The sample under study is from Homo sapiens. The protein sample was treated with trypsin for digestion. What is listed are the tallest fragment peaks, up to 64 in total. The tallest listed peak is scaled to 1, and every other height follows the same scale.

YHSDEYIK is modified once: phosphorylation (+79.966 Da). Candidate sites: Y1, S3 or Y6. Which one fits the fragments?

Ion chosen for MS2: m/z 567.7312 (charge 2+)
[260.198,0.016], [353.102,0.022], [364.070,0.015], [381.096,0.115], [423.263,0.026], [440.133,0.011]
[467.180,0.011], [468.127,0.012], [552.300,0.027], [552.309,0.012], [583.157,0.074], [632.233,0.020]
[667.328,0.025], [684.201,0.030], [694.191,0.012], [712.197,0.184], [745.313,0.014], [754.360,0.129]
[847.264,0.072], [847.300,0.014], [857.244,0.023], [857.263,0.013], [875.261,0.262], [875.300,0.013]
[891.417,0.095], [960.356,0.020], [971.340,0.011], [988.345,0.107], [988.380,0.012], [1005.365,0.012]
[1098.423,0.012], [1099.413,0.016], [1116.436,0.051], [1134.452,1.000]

b2+ at 381.096, y6+ at 754.360 and y7+ at 891.417: consistent with Y1, not with S3. There is a fit between b2+ at 381.096, b5+ at 712.197 and y6+ at 754.360 and Y1, and none between b2+ at 381.096, b5+ at 712.197 and y6+ at 754.360 and Y6. The peptide is Y(ph)HSDEYIK, with the modification on Y1.

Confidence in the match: 0.99
Annotation: 260.20 -> y2+, 423.26 -> y3+, 552.30 -> y4+, 667.33 -> y5+, 754.36 -> y6+, 891.42 -> y7+, 381.10 -> b2+, 468.13 -> b3+, 583.16 -> b4+, 712.20 -> b5+, 875.26 -> b6+, 988.35 -> b7+, 694.19 -> b5-H2O+, 857.24 -> b6-H2O+, 353.10 -> a2+, 440.13 -> a3+, 684.20 -> a5+, 847.26 -> a6+, 960.36 -> a7+, 1134.45 -> precursor+